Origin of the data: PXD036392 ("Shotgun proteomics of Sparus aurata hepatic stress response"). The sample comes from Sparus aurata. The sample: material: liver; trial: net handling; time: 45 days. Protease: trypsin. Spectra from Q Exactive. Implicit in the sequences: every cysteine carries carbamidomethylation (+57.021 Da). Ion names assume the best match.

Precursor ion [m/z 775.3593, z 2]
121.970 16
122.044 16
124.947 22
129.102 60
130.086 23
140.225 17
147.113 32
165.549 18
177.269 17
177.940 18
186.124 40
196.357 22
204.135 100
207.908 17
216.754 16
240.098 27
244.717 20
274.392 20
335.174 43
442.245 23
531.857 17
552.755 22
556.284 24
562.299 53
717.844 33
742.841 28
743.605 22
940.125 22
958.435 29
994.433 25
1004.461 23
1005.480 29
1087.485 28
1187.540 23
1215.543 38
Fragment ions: y1 147.113, y2 204.135, y3 335.174, y9 994.433, y13++ 717.844, b5 556.284, b9 958.435, b10 1087.485, b11 1215.543, y1-H2O 129.102, y1-NH3 130.086, y2-H2O 186.124, a11 1187.540
Peptide: DNGIRPSSMEQMGK
Confidence in the match: near certain
Next best: none
Modified residues: none
Monoisotopic mass: 1548.7025 Da
Matched intensity: 51%
Backbone bonds with an ion: 7 of 13
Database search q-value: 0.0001
Protein: Trifunctional enzyme subunit beta, mitochondrial (HADHB, A0A671VLM2)
Protein positions: 287-300
Precursor neutral mass: 1548.704 Da